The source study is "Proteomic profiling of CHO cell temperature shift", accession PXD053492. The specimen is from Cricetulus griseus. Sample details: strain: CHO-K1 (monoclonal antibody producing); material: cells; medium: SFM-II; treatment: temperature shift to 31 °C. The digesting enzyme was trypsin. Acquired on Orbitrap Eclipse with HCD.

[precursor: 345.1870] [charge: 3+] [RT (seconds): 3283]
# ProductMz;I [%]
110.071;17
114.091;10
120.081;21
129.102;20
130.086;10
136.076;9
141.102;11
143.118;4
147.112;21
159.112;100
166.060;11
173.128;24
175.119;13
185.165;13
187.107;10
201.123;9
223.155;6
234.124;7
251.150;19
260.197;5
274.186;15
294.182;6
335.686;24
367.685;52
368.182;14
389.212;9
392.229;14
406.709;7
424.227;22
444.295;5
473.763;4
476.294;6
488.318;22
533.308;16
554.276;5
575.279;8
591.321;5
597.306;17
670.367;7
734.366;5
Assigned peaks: y1 +K = 147.112 | y2 +F = 294.182 | y5 +GM[+15.9949]V = 597.306 | y6 +H = 734.366 | y6²⁺ = 367.685 | y7²⁺ +L = 424.227 | y8²⁺ +V = 473.763 | b2 +SV = 187.107 | y1-H2O = 129.102 | y1-NH3 = 130.086 | y5-CH4SO = 533.308 | y6-CH4SO = 670.367 | y6-CH4SO²⁺ = 335.686 | y7-CH4SO²⁺ = 392.229 | a2 = 159.112 | int(LH-CO) = 223.155 | int(LH) = 251.150 | H immonium = 110.071 | F immonium = 120.081
What it could be:
1. SVLHGM[+15.9949]VFK | confident
PTMs: oxidation on M6
Formula: C47H76N12O12S
Calculated monoisotopic mass: 1032.5426 Da
Share of listed intensity explained: 65%
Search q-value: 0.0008
Order not fixed by the main ion series: G5-V7